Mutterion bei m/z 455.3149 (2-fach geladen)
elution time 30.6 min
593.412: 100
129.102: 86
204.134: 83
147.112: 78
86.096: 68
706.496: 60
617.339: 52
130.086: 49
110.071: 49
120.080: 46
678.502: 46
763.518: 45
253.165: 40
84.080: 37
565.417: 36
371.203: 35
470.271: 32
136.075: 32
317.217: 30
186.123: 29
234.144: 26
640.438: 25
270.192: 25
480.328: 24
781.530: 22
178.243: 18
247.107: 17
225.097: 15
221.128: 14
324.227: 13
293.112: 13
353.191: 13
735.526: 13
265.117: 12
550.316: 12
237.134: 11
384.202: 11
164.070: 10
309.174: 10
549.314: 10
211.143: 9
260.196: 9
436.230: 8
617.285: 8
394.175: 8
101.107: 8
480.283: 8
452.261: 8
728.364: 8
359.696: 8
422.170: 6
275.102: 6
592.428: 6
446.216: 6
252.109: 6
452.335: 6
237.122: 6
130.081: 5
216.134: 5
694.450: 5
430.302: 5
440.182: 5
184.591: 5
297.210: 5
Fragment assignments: 147.112 is y1 +K, 204.134 is y2 +G, 317.217 is y3 +L, 430.302 is y4 +L, 640.438 is y6 +PL, 270.192 is b2 +LR, 480.328 is b4 +PL, 593.412 is b5 +L, 297.210 is b5^2, 706.496 is b6 +L, 763.518 is b7 +G, 129.102 is y1-H2O, 130.086 is y1-NH3, 186.123 is y2-H2O, 253.165 is b2-NH3, 452.335 is a4, 565.417 is a5, 678.502 is a6, 735.526 is a7, 211.143 is PL internal, 324.227 is PLL internal, 84.080 is K-NH3 immonium, 86.096 is L/I immonium, 101.107 is K immonium
Best match: LRPLLLGK
How sure: 0.99
Formula: C43H80N12O9; Error: -2.1 ppm; Matched intensity: 61%; Observed mass: 908.615 Da; Stretches of unproven order: L1-R2, P3-L4

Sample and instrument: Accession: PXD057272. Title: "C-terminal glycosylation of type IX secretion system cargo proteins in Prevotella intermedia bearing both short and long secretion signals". Organism: Prevotella intermedia ATCC 25611 = DSM 20706. Recorded for this sample: strain: ATCC 25611; medium: brain-heart infusion and tryptic soy broth with hemin, vitamin K and cysteine; time: 24 h growth. Digestion: trypsin. The fragmentation method was HCD, and the measurements were made on Orbitrap Fusion Lumos.